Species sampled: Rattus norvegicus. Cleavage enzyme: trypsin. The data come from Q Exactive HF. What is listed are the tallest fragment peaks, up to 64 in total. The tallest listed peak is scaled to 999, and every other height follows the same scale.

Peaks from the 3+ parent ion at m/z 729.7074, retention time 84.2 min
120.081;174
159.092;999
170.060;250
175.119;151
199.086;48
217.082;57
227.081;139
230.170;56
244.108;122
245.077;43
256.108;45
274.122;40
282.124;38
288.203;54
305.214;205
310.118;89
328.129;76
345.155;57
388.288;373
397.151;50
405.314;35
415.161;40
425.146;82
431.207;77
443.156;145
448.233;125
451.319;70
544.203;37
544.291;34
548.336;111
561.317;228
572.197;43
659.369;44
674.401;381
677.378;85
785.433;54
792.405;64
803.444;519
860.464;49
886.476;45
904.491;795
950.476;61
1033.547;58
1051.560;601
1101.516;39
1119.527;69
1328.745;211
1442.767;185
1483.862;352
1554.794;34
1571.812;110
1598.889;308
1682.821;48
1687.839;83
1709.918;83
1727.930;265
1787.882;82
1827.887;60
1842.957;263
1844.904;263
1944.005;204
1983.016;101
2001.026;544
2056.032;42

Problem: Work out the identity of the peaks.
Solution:
175.119,y1
288.203,y2
448.233,y3
561.317,y4
674.401,y5
803.444,y6
904.491,y7
1051.560,y8
1483.862,y9
1598.889,y10
1727.930,y11
1842.957,y12
1944.005,y13
2001.026,y14
244.108,b2
345.155,b3
431.207,y3-NH3
544.291,y4-NH3
785.433,y6-H2O
886.476,y7-H2O
1033.547,y8-H2O
1709.918,y11-H2O
1983.016,y14-H2O
1119.527,b7-NH3
217.082,int. TD
245.077,int. DE
274.122,int. LC(cam)
548.336,int. DK(tmtpro)
659.369,int. EDK(tmtpro)-H2O
677.378,int. EDK(tmtpro)
792.405,int. DEDK(tmtpro)
120.081,Imm-F
159.092,Imm-W
305.214,intact tag

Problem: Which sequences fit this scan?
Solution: WGTDEDK(tmtpro)FTEILC(cam)LR
P(correct): 0.99

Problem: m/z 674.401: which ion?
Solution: It is y5 at m/z 674.401: the last 5 residues (ILCLR), charge 1+.

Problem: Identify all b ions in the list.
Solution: b2 and b3.

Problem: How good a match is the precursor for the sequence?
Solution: A theoretical m/z of 729.7074 puts the error at +0.1 ppm.